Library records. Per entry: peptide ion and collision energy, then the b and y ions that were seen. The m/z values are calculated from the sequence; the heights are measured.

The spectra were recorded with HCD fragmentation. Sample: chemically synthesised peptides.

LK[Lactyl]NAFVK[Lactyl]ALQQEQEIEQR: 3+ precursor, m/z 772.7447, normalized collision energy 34
(175.119, 35%) <y_1+>, (303.178, 35%) <y_2+>, (314.207, 16%) <b_2+>, (428.250, 10%) <b_3+>, (432.220, 39%) <y_3+>
(473.274, 14%) <b_7++>, (499.287, 16%) <b_4+>, (508.792, 4%) <b_8++>, (545.304, 24%) <y_4+>, (646.356, 15%) <b_5+>
(674.347, 20%) <y_5+>, (686.347, 4%) <y_11++>, (745.424, 24%) <b_6+>, (802.405, 31%) <y_6+>, (886.465, 100%) <b_14++>
(931.448, 37%) <y_7+>, (945.540, 7%) <b_7+>, (1016.578, 9%) <b_8+>, (1059.506, 44%) <y_8+>, (1129.662, 3%) <b_9+>
(1187.565, 31%) <y_9+>, (1300.649, 14%) <y_10+>, (1371.686, 12%) <y_11+>, (1571.802, 2%) <y_12+>

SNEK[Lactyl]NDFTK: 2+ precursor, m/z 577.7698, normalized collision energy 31
(147.113, 65%) <y_1+>, (202.082, 100%) <b_2+>, (248.160, 49%) <y_2+>, (331.125, 23%) <b_3+>, (395.229, 27%) <y_3+>
(412.711, 3%) <y_6++>, (454.193, 3%) <b_7++>, (477.232, 9%) <y_7++>, (510.256, 28%) <y_4+>, (531.241, 6%) <b_4+>
(624.299, 81%) <y_5+>, (645.284, 2%) <b_5+>, (760.311, 5%) <b_6+>, (824.415, 62%) <y_6+>, (907.379, 2%) <b_7+>
(953.457, 64%) <y_7+>, (1008.427, 3%) <b_8+>, (1067.500, 3%) <y_8+>

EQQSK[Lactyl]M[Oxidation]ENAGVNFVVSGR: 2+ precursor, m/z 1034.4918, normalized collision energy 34
(175.119, 75%) <y_1+>, (232.140, 24%) <y_2+>, (258.108, 26%) <b_2+>, (319.172, 100%) <y_3+>, (418.241, 78%) <y_4+>
(517.309, 27%) <y_5+>, (664.378, 31%) <y_6+>, (778.421, 54%) <y_7+>, (934.510, 68%) <y_9+>, (1005.548, 41%) <y_10+>
(1119.591, 48%) <y_11+>, (1248.633, 49%) <y_12+>

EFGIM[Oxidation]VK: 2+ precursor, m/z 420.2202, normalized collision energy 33
(147.113, 37%) <y_1+>, (246.181, 33%) <y_2+>, (253.654, 2%) <y_4++>, (277.118, 4%) <b_2+>, (393.217, 100%) <y_3+>
(506.301, 14%) <y_4+>, (563.322, 100%) <y_5+>, (710.391, 4%) <y_6+>

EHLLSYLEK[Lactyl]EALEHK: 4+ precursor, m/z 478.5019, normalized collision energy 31
(142.589, 1%) <y_2++>, (147.113, 48%) <y_1+>, (176.104, 1%) <y_4+++>, (207.111, 11%) <y_3++>, (263.653, 1%) <y_4++>
(267.109, 79%) <b_2+>, (284.172, 62%) <y_2+>, (352.517, 4%) <y_8+++>, (380.193, 87%) <b_3+>, (390.212, 3%) <y_9+++>
(413.214, 29%) <y_3+>, (438.891, 3%) <b_10+++>, (444.566, 4%) <y_10+++>, (463.751, 43%) <y_7++>, (493.277, 30%) <b_4+>
(526.298, 28%) <y_4+>, (528.272, 58%) <y_8++>, (543.279, 1%) <b_13+++>, (580.309, 48%) <b_5+>, (584.814, 100%) <y_9++>
(597.336, 58%) <y_5+>, (666.346, 23%) <y_10++>, (709.862, 3%) <y_11++>, (726.378, 86%) <y_6+>, (743.372, 30%) <b_6+>
(766.404, 1%) <y_12++>, (856.456, 5%) <b_7+>, (926.494, 29%) <y_7+>, (985.499, 1%) <b_8+>, (1055.537, 18%) <y_8+>
(1168.621, 6%) <y_9+>

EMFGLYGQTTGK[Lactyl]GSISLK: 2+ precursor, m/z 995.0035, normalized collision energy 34
(147.113, 89%) <y_1+>, (260.197, 47%) <y_2+>, (261.090, 23%) <b_2+>, (347.229, 65%) <y_3+>, (460.313, 51%) <y_4+>
(465.180, 27%) <b_4+>, (604.366, 66%) <y_6+>, (861.504, 47%) <y_8+>, (962.552, 63%) <y_9+>, (1063.599, 48%) <y_10+>
(1248.679, 100%) <y_12+>, (1411.743, 86%) <y_13+>

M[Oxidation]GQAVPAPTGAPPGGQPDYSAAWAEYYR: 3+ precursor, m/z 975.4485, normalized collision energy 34
(175.119, 29%) <y_1+>, (205.064, 5%) <b_2+>, (333.123, 28%) <b_3+>, (338.182, 6%) <y_2+>, (404.160, 42%) <b_4+>
(501.246, 15%) <y_3+>, (503.228, 29%) <b_5+>, (630.288, 10%) <y_4+>, (671.318, 11%) <b_7+>, (701.325, 25%) <y_5+>
(746.331, 3%) <y_12++>, (887.405, 29%) <y_6+>, (915.908, 12%) <y_16++>, (958.442, 28%) <y_7+>, (964.434, 100%) <y_17++>
(997.477, 20%) <b_11+>, (1029.479, 21%) <y_8+>, (1116.511, 27%) <y_9+>, (1127.514, 4%) <y_21++>, (1279.574, 32%) <y_10+>
(1394.601, 12%) <y_11+>, (1491.654, 67%) <y_12+>, (1676.734, 4%) <y_14+>, (1733.755, 6%) <y_15+>, (1830.808, 8%) <y_16+>
(1927.861, 9%) <y_17+>

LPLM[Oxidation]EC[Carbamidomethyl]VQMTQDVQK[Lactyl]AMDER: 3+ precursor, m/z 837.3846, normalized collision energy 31
(175.119, 59%) <y_1+>, (211.144, 11%) <b_2+>, (304.162, 100%) <y_2+>, (311.137, 6%) <y_5++>, (419.188, 29%) <y_3+>
(471.264, 24%) <b_4+>, (550.229, 29%) <y_4+>, (621.266, 72%) <y_5+>, (646.301, 8%) <y_10++>, (762.345, 9%) <y_12++>
(821.382, 54%) <y_6+>, (826.374, 8%) <y_13++>, (859.405, 3%) <b_7+>, (949.441, 66%) <y_7+>, (980.962, 3%) <b_16++>
(987.464, 8%) <b_8+>, (1048.509, 18%) <y_8+>, (1103.996, 5%) <b_18++>, (1163.536, 28%) <y_9+>, (1291.595, 19%) <y_10+>
(1392.642, 5%) <y_11+>, (1523.683, 1%) <y_12+>

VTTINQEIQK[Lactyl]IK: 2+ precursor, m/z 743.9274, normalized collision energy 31
(147.113, 47%) <y_1+>, (201.123, 28%) <b_2+>, (260.197, 17%) <y_2+>, (302.171, 22%) <b_3+>, (460.313, 35%) <y_3+>
(529.298, 10%) <b_5+>, (536.803, 5%) <y_8++>, (588.372, 24%) <y_4+>, (657.357, 20%) <b_6+>, (701.456, 43%) <y_5+>
(786.399, 3%) <b_7+>, (830.498, 33%) <y_6+>, (958.557, 31%) <y_7+>, (1072.600, 100%) <y_8+>, (1185.684, 14%) <y_9+>
(1286.731, 2%) <y_10+>, (1387.779, 8%) <y_11+>

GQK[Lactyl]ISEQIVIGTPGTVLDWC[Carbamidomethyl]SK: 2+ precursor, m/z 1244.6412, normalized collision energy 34
(147.113, 5%) <y_1+>, (186.087, 11%) <b_2+>, (234.145, 10%) <y_2+>, (386.203, 100%) <b_3+>, (499.287, 19%) <b_4+>
(586.320, 8%) <b_5+>, (715.362, 8%) <b_6+>, (843.421, 10%) <b_7+>, (956.505, 17%) <b_8+>, (1055.573, 12%) <b_9+>
(1065.503, 6%) <y_9+>, (1320.625, 13%) <y_12+>

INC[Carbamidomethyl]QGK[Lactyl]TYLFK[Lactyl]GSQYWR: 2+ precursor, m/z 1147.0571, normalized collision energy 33
(175.119, 53%) <y_1+>, (361.198, 38%) <y_2+>, (524.262, 18%) <y_3+>, (739.352, 17%) <y_5+>, (796.374, 100%) <y_6+>
(996.490, 55%) <y_7+>, (1143.558, 98%) <y_8+>, (1256.642, 76%) <y_9+>, (1419.706, 39%) <y_10+>, (1520.753, 58%) <y_11+>

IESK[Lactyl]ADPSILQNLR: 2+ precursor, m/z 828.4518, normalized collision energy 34
(175.119, 29%) <y_1+>, (243.134, 20%) <b_2+>, (288.203, 6%) <y_2+>, (330.166, 6%) <b_3+>, (402.246, 5%) <y_3+>
(530.305, 5%) <y_4+>, (643.389, 14%) <y_5+>, (940.557, 100%) <y_8+>, (1055.584, 18%) <y_9+>, (1126.599, 30%) <b_10+>
(1126.621, 30%) <y_10+>, (1413.770, 10%) <y_12+>

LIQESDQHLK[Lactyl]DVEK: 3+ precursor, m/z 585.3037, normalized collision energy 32
(147.113, 82%) <y_1+>, (227.175, 100%) <b_2+>, (276.155, 40%) <y_2+>, (355.234, 6%) <b_3+>, (375.224, 54%) <y_3+>
(402.229, 2%) <y_6++>, (470.759, 16%) <y_7++>, (484.277, 4%) <b_4+>, (490.251, 39%) <y_4+>, (534.788, 12%) <y_8++>
(592.301, 16%) <y_9++>, (635.817, 66%) <y_10++>, (686.336, 1%) <b_6+>, (690.367, 46%) <y_5+>, (700.339, 65%) <y_11++>
(739.878, 3%) <b_12++>, (764.368, 49%) <y_12++>, (803.451, 44%) <y_6+>, (814.394, 1%) <b_7+>, (820.910, 25%) <y_13++>
(940.510, 28%) <y_7+>, (951.453, 2%) <b_8+>, (1064.537, 1%) <b_9+>, (1068.568, 8%) <y_8+>, (1183.595, 3%) <y_9+>
(1270.627, 14%) <y_10+>, (1399.670, 6%) <y_11+>